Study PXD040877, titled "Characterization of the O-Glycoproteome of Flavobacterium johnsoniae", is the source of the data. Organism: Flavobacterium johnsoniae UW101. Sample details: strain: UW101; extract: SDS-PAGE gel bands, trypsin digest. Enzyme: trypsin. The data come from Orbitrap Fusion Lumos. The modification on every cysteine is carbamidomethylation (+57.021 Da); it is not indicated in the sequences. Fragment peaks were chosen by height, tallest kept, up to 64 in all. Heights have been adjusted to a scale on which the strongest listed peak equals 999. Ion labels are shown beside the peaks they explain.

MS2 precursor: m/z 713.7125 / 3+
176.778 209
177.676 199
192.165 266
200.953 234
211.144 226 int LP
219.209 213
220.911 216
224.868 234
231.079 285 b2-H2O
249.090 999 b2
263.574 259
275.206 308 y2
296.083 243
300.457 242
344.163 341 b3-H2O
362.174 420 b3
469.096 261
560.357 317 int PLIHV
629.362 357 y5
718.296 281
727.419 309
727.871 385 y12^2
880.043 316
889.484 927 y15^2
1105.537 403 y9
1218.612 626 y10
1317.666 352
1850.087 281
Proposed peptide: M[Oxidation]TLPLIHVLNTCTPQEKK
Estimated probability: 90%
PTMs: oxidation on M1
Formula: C93H159N25O28S2
Calculated monoisotopic mass: 2138.1228 Da
Error: -3.3 ppm
Bond coverage: 7 of 17
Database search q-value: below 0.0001
Neutral mass: 2138.116 Da
Order not shown by the fragments: M1-T2, P4-I6, H7-V8, N10-T13, P14-E16